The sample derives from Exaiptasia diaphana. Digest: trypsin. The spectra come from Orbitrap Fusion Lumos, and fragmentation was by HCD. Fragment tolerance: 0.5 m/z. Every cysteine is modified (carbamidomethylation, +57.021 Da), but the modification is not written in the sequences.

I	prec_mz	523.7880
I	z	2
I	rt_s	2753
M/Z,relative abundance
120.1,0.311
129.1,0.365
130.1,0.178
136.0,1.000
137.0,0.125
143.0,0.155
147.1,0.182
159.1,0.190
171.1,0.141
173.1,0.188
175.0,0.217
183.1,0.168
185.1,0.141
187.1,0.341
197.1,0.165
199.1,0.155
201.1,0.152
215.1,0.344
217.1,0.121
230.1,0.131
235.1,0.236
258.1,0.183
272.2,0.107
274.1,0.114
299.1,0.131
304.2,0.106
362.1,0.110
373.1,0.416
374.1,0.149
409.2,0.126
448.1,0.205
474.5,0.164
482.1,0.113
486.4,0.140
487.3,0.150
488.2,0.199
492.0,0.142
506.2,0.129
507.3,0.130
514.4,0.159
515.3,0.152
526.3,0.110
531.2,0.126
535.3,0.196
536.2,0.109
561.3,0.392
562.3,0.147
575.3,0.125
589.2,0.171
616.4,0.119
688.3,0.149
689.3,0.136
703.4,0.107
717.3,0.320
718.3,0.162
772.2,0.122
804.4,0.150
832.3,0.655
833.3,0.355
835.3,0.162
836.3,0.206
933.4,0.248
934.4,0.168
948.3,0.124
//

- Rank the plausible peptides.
  LTDGVILCR
Probability correct: 98%

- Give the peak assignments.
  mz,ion
175.0,y1
187.1,a2
197.1,b2-H2O
215.1,b2
448.1,y3
561.3,y4
562.3,y4 isotope
717.3,y6
718.3,y6 isotope
832.3,y7
833.3,y7 isotope
933.4,y8
934.4,y8 isotope

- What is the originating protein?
  Transgelin (A0A913WXJ1), residues 56 to 64.

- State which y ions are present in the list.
  y1, y3, y4, y6, y7 and y8.